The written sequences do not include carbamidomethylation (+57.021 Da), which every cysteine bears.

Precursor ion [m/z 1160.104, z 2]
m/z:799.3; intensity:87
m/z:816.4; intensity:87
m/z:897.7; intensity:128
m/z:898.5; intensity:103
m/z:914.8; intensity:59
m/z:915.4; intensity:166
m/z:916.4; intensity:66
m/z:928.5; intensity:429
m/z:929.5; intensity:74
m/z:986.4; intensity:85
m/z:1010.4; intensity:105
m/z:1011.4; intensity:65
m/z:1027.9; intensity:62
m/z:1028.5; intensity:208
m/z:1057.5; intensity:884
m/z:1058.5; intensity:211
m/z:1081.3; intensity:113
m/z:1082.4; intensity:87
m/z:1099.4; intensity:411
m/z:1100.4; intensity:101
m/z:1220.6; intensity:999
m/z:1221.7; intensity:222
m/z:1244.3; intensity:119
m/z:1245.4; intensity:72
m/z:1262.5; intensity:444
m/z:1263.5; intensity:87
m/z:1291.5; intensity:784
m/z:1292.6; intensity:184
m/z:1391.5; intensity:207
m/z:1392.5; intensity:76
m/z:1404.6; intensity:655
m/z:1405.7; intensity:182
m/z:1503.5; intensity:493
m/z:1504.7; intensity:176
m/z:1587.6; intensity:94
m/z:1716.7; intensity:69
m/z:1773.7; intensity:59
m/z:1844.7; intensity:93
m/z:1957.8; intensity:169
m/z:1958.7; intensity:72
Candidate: ISDWTNVVLAYEPVWAIGTGK
P(correct): 99%
Competing matches: none in contention
Modifications: none
Elemental formula: C109H163N25O31
Theoretical neutral mass: 2318.1947 Da
Bond coverage: 11 of 20
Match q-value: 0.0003
From protein: Os01g0841600 protein (Os01g0841600, Q8LR75)
Protein's organism: Oryza sativa
Precursor neutral mass: 2318.193 Da
Peak identities:
799.3  b7-17
816.4  b7
898.5  b8-17
915.4  b8
916.4  b8+i
928.5  y9
929.5  y9+i
1010.4  b9-18
1028.5  b9
1057.5  y10
1058.5  y10+i
1081.3  b10-18
1082.4  b10-18+i
1099.4  b10
1100.4  b10+i
1220.6  y11
1221.7  y11+i
1262.5  b11
1263.5  b11+i
1291.5  y12
1292.6  y12+i
1391.5  b12
1392.5  b12+i
1404.6  y13
1405.7  y13+i
1503.5  y14
1504.7  y14+i
1587.6  b14
1716.7  y16
1773.7  b15
1844.7  b16
1957.8  b17
1958.7  b17+i

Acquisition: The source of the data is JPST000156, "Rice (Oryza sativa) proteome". Material from Oryza sativa was analysed. Sample details: material: undifferentiated cultured cells; extract: tryptic digest. Protease for the digest: trypsin. Data acquired on LTQ Orbitrap. The fragment scans are low resolution (about ±0.5 m/z).